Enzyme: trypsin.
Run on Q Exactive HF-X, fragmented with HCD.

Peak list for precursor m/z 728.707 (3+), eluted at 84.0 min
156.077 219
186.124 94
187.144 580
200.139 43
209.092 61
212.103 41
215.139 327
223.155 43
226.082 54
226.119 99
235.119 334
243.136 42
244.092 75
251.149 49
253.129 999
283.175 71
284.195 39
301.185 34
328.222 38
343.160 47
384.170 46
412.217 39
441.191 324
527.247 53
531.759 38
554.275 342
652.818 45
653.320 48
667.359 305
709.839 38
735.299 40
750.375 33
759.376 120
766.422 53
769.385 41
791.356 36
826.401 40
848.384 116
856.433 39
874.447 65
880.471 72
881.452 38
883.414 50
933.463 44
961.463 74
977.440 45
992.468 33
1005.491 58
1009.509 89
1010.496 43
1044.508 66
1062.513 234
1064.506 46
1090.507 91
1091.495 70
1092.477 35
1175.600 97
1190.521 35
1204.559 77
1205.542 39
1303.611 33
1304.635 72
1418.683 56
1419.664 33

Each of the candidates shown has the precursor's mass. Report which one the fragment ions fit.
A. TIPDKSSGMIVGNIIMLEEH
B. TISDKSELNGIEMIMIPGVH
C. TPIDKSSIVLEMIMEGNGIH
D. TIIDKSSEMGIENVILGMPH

Selected: D, TIIDKSSEMGIENVILGMPH. Number of matched b and y ions: 3 for A, 6 for B, 1 for C and 21 for D.

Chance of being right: 0.99
Peak assignments:
| m/z | ion |
|---|---|
| 156.077 | y1+ |
| 187.144 | a2+ |
| 215.139 | b2+ |
| 226.082 | internal-EN-H2O |
| 235.119 | y2-H2O+ |
| 244.092 | internal-EN |
| 253.129 | y2+ |
| 284.195 | internal-ILG |
| 328.222 | b3+ |
| 343.160 | internal-ENV |
| 384.170 | y3+ |
| 441.191 | y4+ |
| 531.759 | b10++ |
| 554.275 | y5+ |
| 652.818 | b12++ |
| 653.320 | b12++ isotope |
| 667.359 | y6+ |
| 709.839 | b13++ |
| 750.375 | b14-H2O++ |
| 759.376 | b14++ |
| 766.422 | y7+ |
| 856.433 | b8-H2O+ |
| 874.447 | b8+ |
| 880.471 | y8+ |
| 1005.491 | b9+ |
| 1009.509 | y9+ |
| 1044.508 | b10-H2O+ |
| 1062.513 | b10+ |
| 1175.600 | b11+ |
| 1304.635 | b12+ |
| 1418.683 | b13+ |